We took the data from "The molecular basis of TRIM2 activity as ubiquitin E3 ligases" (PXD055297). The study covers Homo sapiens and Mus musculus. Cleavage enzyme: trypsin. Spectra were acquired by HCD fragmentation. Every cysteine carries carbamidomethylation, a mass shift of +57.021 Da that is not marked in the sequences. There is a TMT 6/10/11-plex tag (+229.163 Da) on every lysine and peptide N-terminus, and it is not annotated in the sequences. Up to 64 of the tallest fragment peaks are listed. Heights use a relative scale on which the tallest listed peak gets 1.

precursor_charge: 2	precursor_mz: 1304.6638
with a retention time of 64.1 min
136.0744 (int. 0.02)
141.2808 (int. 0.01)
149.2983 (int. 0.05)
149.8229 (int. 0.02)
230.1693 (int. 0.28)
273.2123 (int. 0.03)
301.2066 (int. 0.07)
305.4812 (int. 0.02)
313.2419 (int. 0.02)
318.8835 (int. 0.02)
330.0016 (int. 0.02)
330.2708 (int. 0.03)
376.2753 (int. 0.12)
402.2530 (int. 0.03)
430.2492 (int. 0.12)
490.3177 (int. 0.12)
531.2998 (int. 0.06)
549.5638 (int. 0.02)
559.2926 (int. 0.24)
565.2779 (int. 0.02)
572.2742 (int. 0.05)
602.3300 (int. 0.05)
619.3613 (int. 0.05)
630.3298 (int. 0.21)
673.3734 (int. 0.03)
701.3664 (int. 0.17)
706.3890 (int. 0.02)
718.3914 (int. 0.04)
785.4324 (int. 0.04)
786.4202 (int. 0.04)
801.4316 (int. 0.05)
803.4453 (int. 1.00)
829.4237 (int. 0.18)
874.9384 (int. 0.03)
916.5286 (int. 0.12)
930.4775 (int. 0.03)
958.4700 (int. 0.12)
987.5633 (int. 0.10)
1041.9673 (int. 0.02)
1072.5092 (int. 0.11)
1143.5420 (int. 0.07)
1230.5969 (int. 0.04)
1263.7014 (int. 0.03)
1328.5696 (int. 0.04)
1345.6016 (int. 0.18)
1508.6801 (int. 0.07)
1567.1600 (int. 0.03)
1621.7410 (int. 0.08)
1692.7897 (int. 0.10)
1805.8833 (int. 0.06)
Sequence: AEEAAQENASDYLAIPSENK - 0.99
Chemical formula: C106[13C]8H180N26[15N]2O41; Monoisotopic mass: 2607.3070 Da
Peak labels:
136.0744  imm Y
230.1693  whole tag
273.2123  a1
301.2066  b1
376.2753  y1
402.2530  a2
430.2492  b2
490.3177  y2
531.2998  a3
559.2926  b3
602.3300  y3-NH3
619.3613  y3
630.3298  b4
673.3734  a5
701.3664  b5
706.3890  y4
785.4324  y5-H2O
786.4202  y5-NH3
801.4316  a6
803.4453  y5
829.4237  b6
916.5286  y6
930.4775  a7
958.4700  b7
987.5633  y7
1072.5092  b8
1143.5420  b9
1263.7014  y9
1328.5696  b11-NH3
1345.6016  b11
1508.6801  b12
1621.7410  b13
1692.7897  b14
1805.8833  b15